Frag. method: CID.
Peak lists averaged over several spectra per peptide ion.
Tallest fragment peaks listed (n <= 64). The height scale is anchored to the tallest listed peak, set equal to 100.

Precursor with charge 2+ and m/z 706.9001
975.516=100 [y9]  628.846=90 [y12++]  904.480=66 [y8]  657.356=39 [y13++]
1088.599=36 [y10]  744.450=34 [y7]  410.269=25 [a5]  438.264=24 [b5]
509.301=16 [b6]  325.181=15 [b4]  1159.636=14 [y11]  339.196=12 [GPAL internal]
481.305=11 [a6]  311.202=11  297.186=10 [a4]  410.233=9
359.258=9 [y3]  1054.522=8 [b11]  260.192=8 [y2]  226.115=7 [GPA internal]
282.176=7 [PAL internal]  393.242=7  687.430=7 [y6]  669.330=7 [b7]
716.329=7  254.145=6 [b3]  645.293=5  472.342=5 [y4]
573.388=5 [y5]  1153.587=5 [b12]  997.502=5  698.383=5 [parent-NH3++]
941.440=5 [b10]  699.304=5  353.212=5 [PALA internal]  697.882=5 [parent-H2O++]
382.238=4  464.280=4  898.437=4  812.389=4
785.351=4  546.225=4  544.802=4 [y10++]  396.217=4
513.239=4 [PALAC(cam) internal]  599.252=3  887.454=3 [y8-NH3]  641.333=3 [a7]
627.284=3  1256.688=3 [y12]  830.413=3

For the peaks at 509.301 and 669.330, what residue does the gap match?
The match is cysteine (C) with carbamidomethylation: gap 160.029, residue mass 160.031.

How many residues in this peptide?
14 residues long.

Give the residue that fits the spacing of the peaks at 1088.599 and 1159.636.
The step is 71.037; alanine (A) has residue mass 71.037 and matches it.

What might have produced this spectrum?
VGPALAC(cam)GNTLVLK - secure, 99%

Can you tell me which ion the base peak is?
The signal at m/z 975.516 is annotated y9: the last 9 residues (ACGNTLVLK), charge 1+.

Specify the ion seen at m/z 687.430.
The ion observed at m/z 687.430 is y6. It represents the last 6 residues (NTLVLK), charge 1+.

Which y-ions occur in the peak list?
y2, y3, y4, y5, y6, y7, y8, y9, y10, y11, y12 and y13.